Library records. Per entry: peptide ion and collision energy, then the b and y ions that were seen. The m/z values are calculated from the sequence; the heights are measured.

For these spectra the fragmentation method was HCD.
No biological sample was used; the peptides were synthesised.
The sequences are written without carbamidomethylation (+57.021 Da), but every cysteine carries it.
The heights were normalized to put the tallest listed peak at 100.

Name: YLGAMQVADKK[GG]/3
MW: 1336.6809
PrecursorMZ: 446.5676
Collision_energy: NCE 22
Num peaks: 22
195.129 3 y_2++
261.156 1 y_1
277.155 27 b_2
288.161 10 y_4++
334.176 3 b_3
337.695 6 y_5++
389.251 25 y_2
401.725 3 y_6++
405.213 14 b_4
467.245 12 y_7++
502.763 7 y_8++
504.278 36 y_3
531.274 50 y_9++
536.254 18 b_5
575.315 100 y_4
587.816 15 y_10++
664.312 35 b_6
674.383 52 y_5
763.381 8 b_7
802.442 10 y_6
933.482 2 y_7
949.445 1 b_9

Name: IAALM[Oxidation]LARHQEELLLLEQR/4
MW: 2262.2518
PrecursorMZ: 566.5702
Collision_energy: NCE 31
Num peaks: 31
175.119 6 y_1
185.128 9 b_2
256.166 3 b_3
273.156 7 y_4++
303.178 21 y_2
329.698 6 y_5++
432.220 40 y_3
460.575 4 b_12+++
545.304 61 y_4
561.316 4 b_10++
625.837 8 b_11++
632.344 2 y_15+++
658.388 38 y_5
670.038 2 y_16+++
690.359 72 b_12++
693.717 14 y_17+++
717.397 18 y_18+++
746.901 100 b_13++
771.472 12 y_6
782.434 2 y_12++
803.443 47 b_14++
817.952 3 y_13++
856.507 1 b_8
859.985 9 b_15++
874.494 3 y_14++
884.556 3 y_7
916.527 2 b_16++
948.012 3 y_15++
993.566 1 b_9
1013.599 2 y_8
1142.642 1 y_9

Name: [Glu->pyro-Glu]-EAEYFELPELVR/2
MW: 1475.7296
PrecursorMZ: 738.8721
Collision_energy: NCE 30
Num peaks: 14
175.119 7 y_1
183.076 3 b_2
274.187 4 y_2
312.119 18 b_3
387.271 4 y_3
475.182 46 b_4
516.314 2 y_4
613.367 100 y_5
622.251 20 b_5
726.451 44 y_6
751.293 9 b_6
855.493 53 y_7
1002.562 33 y_8
1165.625 2 y_9

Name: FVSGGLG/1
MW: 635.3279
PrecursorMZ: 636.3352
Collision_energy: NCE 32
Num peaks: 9
189.123 52 y_2
246.145 24 y_3
247.144 100 b_2
303.166 17 y_4
334.176 34 b_3
390.198 44 y_5
391.198 9 b_4
448.219 33 b_5
561.303 16 b_6